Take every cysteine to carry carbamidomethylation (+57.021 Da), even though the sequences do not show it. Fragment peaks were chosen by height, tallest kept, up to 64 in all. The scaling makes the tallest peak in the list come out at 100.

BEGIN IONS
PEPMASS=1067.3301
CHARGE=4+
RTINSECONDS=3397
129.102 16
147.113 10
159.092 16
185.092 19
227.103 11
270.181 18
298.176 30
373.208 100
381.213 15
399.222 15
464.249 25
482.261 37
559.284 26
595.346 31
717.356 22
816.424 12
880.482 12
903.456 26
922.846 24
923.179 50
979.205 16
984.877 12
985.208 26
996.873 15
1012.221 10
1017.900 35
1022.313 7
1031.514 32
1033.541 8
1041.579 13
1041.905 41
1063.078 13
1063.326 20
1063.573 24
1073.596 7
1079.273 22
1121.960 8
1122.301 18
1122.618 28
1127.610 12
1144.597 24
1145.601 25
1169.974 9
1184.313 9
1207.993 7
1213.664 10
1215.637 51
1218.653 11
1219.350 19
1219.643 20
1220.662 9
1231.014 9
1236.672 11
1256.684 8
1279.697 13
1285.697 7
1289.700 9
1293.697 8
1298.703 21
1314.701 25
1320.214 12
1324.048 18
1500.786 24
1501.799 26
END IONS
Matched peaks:
129.102  y1-H2O
147.113  y1
159.092  Imm-W
185.092  b2
227.103  internal-PE
270.181  a3
298.176  b3
373.208  y3
381.213  b4-H2O
399.222  b4
482.261  b5-H2O
559.284  y4
595.346  b6-H2O
717.356  y6
816.424  y7
903.456  y8
922.846  b23+++
923.179  b23+++ M+1
984.877  b24+++
985.208  b24+++ M+1
1017.900  b25+++
1031.514  y9
1041.579  b26+++
1041.905  b26+++ M+1
1063.078  p-NH3++++
1063.326  p-NH3++++ M+1
1063.573  p-NH3++++ M+2
1079.273  b27+++
1121.960  b28+++
1122.301  b28+++ M+1
1144.597  y10
1145.601  y10 M+1
1215.637  y11
1218.653  y30+++
1236.672  b32+++
1279.697  b11
1298.703  b33+++
1314.701  y12
1500.786  y13
1501.799  y13 M+1
Top hit: (ac)-AALTTLFKYIDENQDRYIKKLAKWVAIQSVSAWPEK (confidence 0.90)
Elemental formula: C199H309N49O55; Monoisotopic mass: 4265.2889 Da; Matched intensity: 77%; Organism: Homo sapiens; Neutral mass: 4265.291 Da; Order not fixed by the main ion series: A1-A2, T5-L6, F7-D11, E12-K23, S31-A32, P34-E35

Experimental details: The sample originates from Homo sapiens. The protein sample was treated with trypsin for digestion. Peptide fragmentation: HCD.